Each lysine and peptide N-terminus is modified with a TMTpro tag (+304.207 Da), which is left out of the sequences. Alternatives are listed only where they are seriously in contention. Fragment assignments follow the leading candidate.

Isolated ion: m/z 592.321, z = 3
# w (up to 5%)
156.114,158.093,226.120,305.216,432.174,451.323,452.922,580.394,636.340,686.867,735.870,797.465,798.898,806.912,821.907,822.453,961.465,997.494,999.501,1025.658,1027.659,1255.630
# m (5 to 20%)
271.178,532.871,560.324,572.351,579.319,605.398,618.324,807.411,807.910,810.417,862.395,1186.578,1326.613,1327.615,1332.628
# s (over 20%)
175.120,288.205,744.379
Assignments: 158.09 y_1-17; 175.12 y_1; 226.12 internal PQ; 271.18 y_2-17; 288.21 y_2; 305.22 tag ion; 572.35 b_2-17; 579.32 b_7^2; 618.32 y_5; 636.34 b_8^2; 686.87 b_9^2; 735.87 b_10-17^2; 744.38 b_10^2; 797.47 b_4-17; 862.40 y_7; 961.47 y_8; 1186.58 y_10
Sequence: QRPQVEDNTDIR
ID confidence: very high, 99%
Modified residues: only the fixed ones | Molecular formula: C67[13C]7H124N22[15N]2O26 | Measured neutral mass: 1773.941 Da

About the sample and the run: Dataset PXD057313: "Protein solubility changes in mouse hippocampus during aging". The sample is from Mus musculus. The sample: run type: fraction series; material: hippocampus; fraction: 20. Enzyme used for proteolysis: trypsin. Mass spectrometer: Orbitrap Exploris 480. Fragmentation method: HCD.